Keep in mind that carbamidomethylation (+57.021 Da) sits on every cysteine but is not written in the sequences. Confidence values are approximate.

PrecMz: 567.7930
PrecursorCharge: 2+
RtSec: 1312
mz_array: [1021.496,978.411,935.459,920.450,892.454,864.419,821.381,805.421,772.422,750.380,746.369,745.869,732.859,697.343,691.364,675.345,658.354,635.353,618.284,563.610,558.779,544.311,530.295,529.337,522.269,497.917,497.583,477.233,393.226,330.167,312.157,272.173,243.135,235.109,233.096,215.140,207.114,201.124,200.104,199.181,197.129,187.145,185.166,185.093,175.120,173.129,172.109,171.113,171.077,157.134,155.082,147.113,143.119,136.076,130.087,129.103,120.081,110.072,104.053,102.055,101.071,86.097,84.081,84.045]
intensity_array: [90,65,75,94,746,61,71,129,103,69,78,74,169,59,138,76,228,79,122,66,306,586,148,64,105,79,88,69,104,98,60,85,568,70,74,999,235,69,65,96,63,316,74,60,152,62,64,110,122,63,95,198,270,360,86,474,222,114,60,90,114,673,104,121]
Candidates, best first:
1) LESFNPGGSVK | leaning, 75%
2) IESFNPGGSVK | doubtful, 25%
Neutral mass: 1133.571 Da
Assignments under the best match: 215.140: a2, 892.454: y9, 86.097: immonium L/I, 544.311: y6, 243.135: b2, 129.103: y1-H2O, 207.114: int SF-CO, 658.354: y7, 120.081: immonium F, 147.113: y1, 805.421: y8, 84.045: immonium E-H2O, 84.081: immonium K-NH3, 330.167: b3, 155.082: int PG, 102.055: immonium E, 1021.496: y10, 130.087: y1-NH3, 235.109: int SF, 477.233: b4, 312.157: b3-H2O

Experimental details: For digestion, trypsin was used. Note that the data were acquired on Orbitrap Fusion Lumos with HCD fragmentation.